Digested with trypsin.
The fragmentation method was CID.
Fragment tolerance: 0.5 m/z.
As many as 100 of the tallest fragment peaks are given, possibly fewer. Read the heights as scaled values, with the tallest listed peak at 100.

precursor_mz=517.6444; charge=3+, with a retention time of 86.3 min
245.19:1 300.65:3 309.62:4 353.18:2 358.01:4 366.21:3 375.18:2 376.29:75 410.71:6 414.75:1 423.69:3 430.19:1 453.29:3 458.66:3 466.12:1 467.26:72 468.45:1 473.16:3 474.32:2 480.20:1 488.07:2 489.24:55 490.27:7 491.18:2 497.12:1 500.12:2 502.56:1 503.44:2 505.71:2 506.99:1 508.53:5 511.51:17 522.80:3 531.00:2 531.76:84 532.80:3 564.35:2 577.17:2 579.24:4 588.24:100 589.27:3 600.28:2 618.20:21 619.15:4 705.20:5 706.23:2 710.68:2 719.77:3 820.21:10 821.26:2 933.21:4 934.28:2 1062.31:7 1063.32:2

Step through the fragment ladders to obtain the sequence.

The 3+ precursor at m/z 517.6444 corresponds to a neutral mass of 1549.911 Da.

y series read C-terminus first; origin at water plus a proton (19.018):
y1 376.29: +357.27 = K(+229.16)
y2 489.24: +112.95 = L/I
y3 618.20: +128.96 = E
Gap from the last y ion to MH+: 932.72 = a gap (residues unknown)

b series, read from the N-terminus, beginning at a proton (1.007):
b(n) 577.17: +576.16 = a gap (residues unknown)
b(n) 705.20: +128.03 = Q
b(n) 820.21: +115.01 = D
b(n) 933.21: +113.00 = L/I
b(n) 1062.31: +129.10 = E
Taking water and the last b ion from MH+ leaves 470.60 = a mass that would fit K(+229.16) + L/I

Putting the steps together: [gap 576.16]QDLELK(+229.16). This is not a full sequence. Read L as L or I.

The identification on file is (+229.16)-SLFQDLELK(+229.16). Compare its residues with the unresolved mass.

(+229.16)-SLF weighs 576.347, for the gap of 576.16.
Its calculated mass is 1549.912 Da, and the precursor gives 1549.911.

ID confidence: almost certain, 99%
Ions assigned: {"y(3)++": 309.62, "y(4)++": 366.21, "y(1)": 376.29, "b(5)++": 410.71, "y(5)++": 423.69, "b(6)++": 467.26, "y(2)": 489.24, "y(2) M+1": 490.27, "parent-H2O+++": 511.51, "b(7)++": 531.76, "b(3)": 577.17, "b(8)-H2O++": 579.24, "b(8)++": 588.24, "y(3)-H2O": 600.28, "y(3)": 618.20, "y(3) M+1": 619.15, "b(4)": 705.20, "b(4) M+1": 706.23, "b(5)": 820.21, "b(5) M+1": 821.26, "b(6)": 933.21, "b(6) M+1": 934.28, "b(7)": 1062.31, "b(7) M+1": 1063.32}